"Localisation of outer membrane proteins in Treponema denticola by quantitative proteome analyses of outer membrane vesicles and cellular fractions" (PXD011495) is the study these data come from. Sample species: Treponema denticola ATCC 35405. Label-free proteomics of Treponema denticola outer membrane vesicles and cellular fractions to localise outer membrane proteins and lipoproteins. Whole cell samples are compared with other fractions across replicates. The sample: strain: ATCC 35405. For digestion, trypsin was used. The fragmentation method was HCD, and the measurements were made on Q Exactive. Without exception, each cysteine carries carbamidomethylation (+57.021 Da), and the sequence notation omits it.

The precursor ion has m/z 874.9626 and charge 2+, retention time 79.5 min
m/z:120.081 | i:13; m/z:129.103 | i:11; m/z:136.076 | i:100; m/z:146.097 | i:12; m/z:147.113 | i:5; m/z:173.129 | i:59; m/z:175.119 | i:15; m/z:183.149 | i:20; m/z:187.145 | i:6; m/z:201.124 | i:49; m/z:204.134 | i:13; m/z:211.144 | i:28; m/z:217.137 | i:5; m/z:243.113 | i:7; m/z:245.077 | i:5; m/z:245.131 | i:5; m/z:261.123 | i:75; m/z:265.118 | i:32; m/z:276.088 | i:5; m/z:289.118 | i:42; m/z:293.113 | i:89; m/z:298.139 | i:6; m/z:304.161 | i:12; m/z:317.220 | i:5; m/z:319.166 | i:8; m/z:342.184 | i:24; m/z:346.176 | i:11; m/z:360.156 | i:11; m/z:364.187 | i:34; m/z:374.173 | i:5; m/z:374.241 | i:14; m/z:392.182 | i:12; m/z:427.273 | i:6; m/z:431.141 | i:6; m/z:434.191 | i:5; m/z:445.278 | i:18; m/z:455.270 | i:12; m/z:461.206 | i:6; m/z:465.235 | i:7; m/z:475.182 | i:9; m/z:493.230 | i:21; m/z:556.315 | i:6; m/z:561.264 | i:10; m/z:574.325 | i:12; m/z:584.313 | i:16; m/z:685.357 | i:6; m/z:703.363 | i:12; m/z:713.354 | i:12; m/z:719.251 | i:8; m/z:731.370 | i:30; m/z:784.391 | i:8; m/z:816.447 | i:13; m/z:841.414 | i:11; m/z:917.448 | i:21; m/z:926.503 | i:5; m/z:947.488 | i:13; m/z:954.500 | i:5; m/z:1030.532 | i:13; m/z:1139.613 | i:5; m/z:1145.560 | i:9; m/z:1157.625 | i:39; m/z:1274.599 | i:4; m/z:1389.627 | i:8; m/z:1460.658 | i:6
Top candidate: SIYEVPLMLEEAGLGK
Probability: 99%
Formula: C79H129N17O25S | Theoretical neutral mass: 1747.9066 Da | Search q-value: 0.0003 | Protein: CTP synthase (pyrG, Q73J84) | Position in protein: 245-260 | Observed mass: 1747.911 Da
Assignments: 129.103 [y_1-H2O], 136.076 [imm(Y)], 147.113 [y_1], 173.129 [a_2], 183.149 [int. PL-CO], 201.124 [b_2], 204.134 [y_2], 211.144 [int. PL], 217.137 [int. LM-CO], 245.131 [int. LM], 265.118 [int. YE-CO], 293.113 [int. YE], 317.220 [y_3], 342.184 [int. PLM], 346.176 [b_3-H2O], 364.187 [b_3], 374.173 [int. MLE], 374.241 [y_4], 392.182 [int. YEV], 445.278 [y_5], 455.270 [int. PLML], 465.235 [a_4], 493.230 [b_4], 556.315 [y_6-H2O], 574.325 [y_6], 584.313 [int. PLMLE], 685.357 [y_7-H2O], 703.363 [y_7], 713.354 [int. PLMLEE], 816.447 [y_8], 947.488 [y_9], 1139.613 [y_11-H2O], 1157.625 [y_11]